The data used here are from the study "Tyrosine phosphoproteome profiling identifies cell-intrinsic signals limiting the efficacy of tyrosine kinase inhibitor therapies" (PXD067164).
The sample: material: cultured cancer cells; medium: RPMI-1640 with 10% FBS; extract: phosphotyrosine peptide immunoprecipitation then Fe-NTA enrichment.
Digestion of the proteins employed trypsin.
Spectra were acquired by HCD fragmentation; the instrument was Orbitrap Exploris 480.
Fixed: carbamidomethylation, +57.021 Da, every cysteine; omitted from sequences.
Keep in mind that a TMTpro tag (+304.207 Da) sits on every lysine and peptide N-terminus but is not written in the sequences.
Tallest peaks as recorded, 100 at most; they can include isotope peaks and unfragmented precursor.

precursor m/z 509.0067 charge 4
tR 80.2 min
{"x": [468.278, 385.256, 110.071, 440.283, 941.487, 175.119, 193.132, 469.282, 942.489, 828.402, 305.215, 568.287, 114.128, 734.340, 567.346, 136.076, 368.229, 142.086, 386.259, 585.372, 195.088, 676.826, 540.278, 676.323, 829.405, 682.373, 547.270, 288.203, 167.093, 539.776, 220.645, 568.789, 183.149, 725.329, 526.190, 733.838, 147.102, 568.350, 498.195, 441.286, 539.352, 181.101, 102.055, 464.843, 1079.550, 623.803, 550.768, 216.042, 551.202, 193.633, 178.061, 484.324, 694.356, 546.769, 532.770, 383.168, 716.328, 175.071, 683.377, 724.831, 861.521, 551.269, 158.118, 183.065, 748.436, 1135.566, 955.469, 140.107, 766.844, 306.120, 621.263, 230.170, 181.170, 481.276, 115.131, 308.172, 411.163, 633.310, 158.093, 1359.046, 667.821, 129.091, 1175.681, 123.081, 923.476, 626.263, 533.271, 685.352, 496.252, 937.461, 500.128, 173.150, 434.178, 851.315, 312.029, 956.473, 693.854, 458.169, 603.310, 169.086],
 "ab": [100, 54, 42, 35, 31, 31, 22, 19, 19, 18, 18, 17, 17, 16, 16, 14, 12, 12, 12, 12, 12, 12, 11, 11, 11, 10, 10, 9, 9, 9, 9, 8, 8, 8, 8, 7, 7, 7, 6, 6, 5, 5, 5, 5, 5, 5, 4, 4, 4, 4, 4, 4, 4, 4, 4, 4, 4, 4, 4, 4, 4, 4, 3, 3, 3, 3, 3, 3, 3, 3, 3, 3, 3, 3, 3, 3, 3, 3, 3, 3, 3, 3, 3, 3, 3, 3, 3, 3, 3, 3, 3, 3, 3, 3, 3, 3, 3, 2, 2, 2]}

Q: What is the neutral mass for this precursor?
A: 2031.998 Da, the result of (m/z minus 1.00728) times 4.

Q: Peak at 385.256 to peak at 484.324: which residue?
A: For a gap of 99.068, the match is valine (V), with residue mass 99.068.

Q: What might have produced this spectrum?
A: YVDSEGHLY(ph)TVPIR
Estimated confidence: high
Alternative assignments: none

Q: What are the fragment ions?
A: {"102.055": "immonium E", "110.071": "immonium H", "136.076": "immonium Y", "158.093": "y1-NH3", "167.093": "int(GH-CO)", "175.119": "y1", "193.132": "y3^2", "193.633": "y3^2 isotope", "195.088": "int(GH)", "216.042": "immonium Y(ph)", "288.203": "y2", "305.215": "tag ion", "308.172": "int(GHL)", "368.229": "y3-NH3", "385.256": "y3", "386.259": "y3 isotope", "411.163": "int(SEGH)", "440.283": "a1", "441.286": "a1 isotope", "458.169": "int(LY(ph)T)", "468.278": "b1", "469.282": "b1 isotope", "484.324": "y4", "539.352": "a2", "539.776": "y8^2", "540.278": "y8^2 isotope", "546.769": "b7^2", "551.202": "int(GHLY(ph))", "567.346": "b2", "568.287": "y9^2", "568.350": "b2 isotope", "568.789": "y9^2 isotope", "585.372": "y5", "603.310": "b8^2", "623.803": "y10-H2O^2", "676.323": "y11^2", "676.826": "y11^2 isotope", "682.373": "b3", "683.377": "b3 isotope", "724.831": "b9^2", "725.329": "y12-NH3^2", "733.838": "y12^2", "828.402": "y6", "829.405": "y6 isotope", "923.476": "y7-H2O", "937.461": "b6-H2O", "941.487": "y7", "942.489": "y7 isotope", "955.469": "b6", "956.473": "b6 isotope", "1135.566": "y9"}